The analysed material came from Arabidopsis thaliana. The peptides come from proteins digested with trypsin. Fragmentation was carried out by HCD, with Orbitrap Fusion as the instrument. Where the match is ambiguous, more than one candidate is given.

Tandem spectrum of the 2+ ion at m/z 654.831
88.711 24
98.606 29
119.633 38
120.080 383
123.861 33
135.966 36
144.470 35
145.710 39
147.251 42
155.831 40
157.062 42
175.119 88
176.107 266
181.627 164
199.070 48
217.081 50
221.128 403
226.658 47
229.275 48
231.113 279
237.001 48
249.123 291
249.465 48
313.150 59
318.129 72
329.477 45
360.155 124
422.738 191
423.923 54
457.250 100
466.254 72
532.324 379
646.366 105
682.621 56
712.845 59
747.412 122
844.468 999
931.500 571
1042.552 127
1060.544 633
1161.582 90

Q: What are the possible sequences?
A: FTESPTNPFLR
Probability: 0.99

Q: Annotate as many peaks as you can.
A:
mz,ion
844.468,y7
1060.544,y9
931.500,y8
221.128,a2
120.080,imm F
532.324,y4
249.123,b2
231.113,b2-H2O
422.738,y7 2+
360.155,b3-H2O
747.412,y6
646.366,y5
457.250,y8-H2O 2+
1161.582,y10
175.119,y1
466.254,y8 2+
318.129,int TES
313.150,int PTN
217.081,int ES
199.070,int ES-H2O

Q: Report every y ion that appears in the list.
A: y1, y4, y5, y6, y7, y8, y9 and y10.

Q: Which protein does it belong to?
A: Cystathionine gamma-synthase 1, chloroplastic (CGS1, P55217), residues 323 to 333; the same sequence is also encoded elsewhere (other genes: 7).

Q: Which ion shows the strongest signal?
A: For m/z 844.468, the assignment is y7: the last 7 residues (PTNPFLR), charge 1+.

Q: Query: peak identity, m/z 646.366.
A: m/z 646.366 = y5; the last 5 residues (NPFLR), charge 1+.